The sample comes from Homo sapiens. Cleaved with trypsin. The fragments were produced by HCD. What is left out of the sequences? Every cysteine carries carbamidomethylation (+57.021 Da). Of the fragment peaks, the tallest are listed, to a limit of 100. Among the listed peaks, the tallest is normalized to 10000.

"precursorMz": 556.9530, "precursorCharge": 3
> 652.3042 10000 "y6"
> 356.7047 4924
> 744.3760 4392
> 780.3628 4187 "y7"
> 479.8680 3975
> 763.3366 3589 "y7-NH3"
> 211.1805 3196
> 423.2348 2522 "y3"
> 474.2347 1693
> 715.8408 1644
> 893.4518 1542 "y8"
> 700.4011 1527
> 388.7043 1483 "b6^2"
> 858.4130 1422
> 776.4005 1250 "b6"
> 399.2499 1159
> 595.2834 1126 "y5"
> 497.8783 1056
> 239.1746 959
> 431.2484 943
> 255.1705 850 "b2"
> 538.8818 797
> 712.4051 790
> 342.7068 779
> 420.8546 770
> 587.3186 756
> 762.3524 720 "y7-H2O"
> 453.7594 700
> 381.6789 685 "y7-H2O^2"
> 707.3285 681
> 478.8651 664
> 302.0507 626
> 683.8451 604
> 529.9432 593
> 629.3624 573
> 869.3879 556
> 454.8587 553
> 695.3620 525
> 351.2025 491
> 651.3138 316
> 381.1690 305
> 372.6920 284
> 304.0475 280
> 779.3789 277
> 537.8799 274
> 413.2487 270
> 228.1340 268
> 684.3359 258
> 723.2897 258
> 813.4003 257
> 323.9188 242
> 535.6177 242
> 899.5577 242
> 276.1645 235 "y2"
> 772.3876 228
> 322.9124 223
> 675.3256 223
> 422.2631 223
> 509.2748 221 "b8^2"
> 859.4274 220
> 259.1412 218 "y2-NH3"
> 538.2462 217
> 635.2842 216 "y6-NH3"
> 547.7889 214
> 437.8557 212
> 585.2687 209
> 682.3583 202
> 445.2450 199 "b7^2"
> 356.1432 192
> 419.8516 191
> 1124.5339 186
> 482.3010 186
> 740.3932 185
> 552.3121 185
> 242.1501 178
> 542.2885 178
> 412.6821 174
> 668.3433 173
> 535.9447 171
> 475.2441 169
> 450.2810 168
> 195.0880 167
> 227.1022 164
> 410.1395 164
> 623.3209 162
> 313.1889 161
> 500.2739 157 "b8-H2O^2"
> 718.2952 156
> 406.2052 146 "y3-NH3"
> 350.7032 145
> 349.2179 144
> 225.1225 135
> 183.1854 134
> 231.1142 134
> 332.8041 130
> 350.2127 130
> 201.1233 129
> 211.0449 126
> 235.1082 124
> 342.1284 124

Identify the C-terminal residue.
Arginine, written R.

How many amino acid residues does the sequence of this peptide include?
14 residues long.

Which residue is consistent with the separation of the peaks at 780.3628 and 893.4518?
Between the peaks lies a gap of 113.0890, matching leucine or isoleucine (L/I), for which the residue mass is 113.0841.

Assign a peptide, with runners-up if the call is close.
[+42.0106]-VIKDFMIQGGDFTR
Certainty: confident

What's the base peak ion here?
mz=652.3042; ion=y6; description=the last 6 residues (GGDFTR), charge 1+